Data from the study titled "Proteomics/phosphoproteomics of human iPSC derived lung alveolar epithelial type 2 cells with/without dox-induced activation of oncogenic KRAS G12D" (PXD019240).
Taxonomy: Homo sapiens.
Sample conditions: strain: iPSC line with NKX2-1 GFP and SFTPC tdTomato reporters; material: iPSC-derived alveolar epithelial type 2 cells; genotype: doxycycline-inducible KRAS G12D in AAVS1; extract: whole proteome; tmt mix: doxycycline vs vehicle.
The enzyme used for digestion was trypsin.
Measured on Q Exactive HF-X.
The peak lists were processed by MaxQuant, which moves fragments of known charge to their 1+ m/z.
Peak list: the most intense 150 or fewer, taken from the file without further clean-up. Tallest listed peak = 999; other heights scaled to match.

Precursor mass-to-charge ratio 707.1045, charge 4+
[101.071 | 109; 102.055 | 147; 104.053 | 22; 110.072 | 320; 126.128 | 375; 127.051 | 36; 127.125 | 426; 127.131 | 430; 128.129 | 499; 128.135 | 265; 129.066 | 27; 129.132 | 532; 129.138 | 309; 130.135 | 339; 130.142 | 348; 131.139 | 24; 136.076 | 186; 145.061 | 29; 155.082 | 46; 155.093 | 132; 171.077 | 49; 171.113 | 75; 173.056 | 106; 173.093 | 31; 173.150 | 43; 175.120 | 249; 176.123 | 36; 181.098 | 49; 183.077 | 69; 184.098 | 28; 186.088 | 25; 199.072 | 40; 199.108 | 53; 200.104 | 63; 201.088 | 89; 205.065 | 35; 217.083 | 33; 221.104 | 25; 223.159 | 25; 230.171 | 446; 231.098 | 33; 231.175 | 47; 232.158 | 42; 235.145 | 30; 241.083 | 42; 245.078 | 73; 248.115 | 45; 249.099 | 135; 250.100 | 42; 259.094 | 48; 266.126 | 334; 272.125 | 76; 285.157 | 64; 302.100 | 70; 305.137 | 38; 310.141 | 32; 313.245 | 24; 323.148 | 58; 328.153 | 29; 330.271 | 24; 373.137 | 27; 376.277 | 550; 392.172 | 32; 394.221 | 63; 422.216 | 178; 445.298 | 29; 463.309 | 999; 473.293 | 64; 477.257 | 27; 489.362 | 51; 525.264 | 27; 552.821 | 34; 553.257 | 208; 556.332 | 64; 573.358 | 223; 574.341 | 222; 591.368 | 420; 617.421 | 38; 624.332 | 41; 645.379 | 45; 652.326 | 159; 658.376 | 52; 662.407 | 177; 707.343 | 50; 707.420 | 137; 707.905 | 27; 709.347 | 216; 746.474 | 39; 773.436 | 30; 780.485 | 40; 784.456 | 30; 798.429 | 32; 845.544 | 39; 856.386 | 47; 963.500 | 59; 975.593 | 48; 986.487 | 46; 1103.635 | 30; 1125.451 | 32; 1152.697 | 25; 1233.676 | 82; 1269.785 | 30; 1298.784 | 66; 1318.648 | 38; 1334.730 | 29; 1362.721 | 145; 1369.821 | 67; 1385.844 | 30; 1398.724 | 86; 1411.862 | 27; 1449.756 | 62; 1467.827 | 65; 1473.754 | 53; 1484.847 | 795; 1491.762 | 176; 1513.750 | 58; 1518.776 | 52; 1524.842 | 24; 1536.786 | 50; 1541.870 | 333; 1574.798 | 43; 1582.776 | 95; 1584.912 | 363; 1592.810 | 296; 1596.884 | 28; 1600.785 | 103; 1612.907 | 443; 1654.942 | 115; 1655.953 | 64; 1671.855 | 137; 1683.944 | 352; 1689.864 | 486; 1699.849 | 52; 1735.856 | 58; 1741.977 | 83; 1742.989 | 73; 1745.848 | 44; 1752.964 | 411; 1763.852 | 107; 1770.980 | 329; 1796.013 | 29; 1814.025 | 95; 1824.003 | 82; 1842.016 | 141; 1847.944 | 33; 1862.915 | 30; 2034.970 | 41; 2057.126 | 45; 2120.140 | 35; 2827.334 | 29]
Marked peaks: 376.277 = y1 | 463.309 = y2 | 232.158 = y2^2 | 591.368 = y3 | 662.407 = y4 | 963.500 = y7 | 266.126 = b2 | 323.148 = b3 | 422.216 = b4 | 553.257 = b5 | 652.326 = b6 | 709.347 = b7 | 856.386 = b8 | 1398.724 = b11 | 1513.750 = b12 | 1600.785 = b13 | 1763.852 = b14 | 1862.915 = b15 | 2034.970 = b17 | 445.298 = y2-18 | 573.358 = y3-18 | 574.341 = y3-17 | 645.379 = y4-17 | 773.436 = y5-18 | 248.115 = b2-18 | 249.099 = b2-17 | 305.137 = b3-18 | 1334.730 = b11-64 | 1449.756 = b12-64 | 1536.786 = b13-64 | 1582.776 = b13-18 | 1699.849 = b14-64 | 1745.848 = b14-18 | 394.221 = a4 | 525.264 = a5 | 624.332 = a6 | 1735.856 = a14 | 272.125 = int. VGD | 285.157 = int. QGV | 302.100 = int. GDE | 373.137 = int. GDEA | 658.376 = int. GQK[TMT6plex]D | 101.071 = Q immonium | 102.055 = E immonium | 104.053 = M immonium | 110.072 = H immonium | 136.076 = Y immonium | 230.171 = whole tag | 126.128 = reporter | 127.125 = reporter | 127.131 = reporter | 128.129 = reporter | 128.135 = reporter | 129.132 = reporter | 129.138 = reporter | 130.135 = reporter | 130.142 = reporter | 131.139 = reporter | 231.175 = whole tag M+1 | 250.100 = b2-17 M+1
Match: HQGVMVGM[Oxidation]GQK[TMT6plex]DSYVGDEAQSK[TMT6plex] - 0.99
PTMs: oxidation on M8, a TMT 6/10/11-plex tag on K11 and a TMT 6/10/11-plex tag on K22
Calculated monoisotopic mass: 2824.3890 Da
Explained intensity: 55%
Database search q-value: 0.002
Measured neutral mass: 2824.389 Da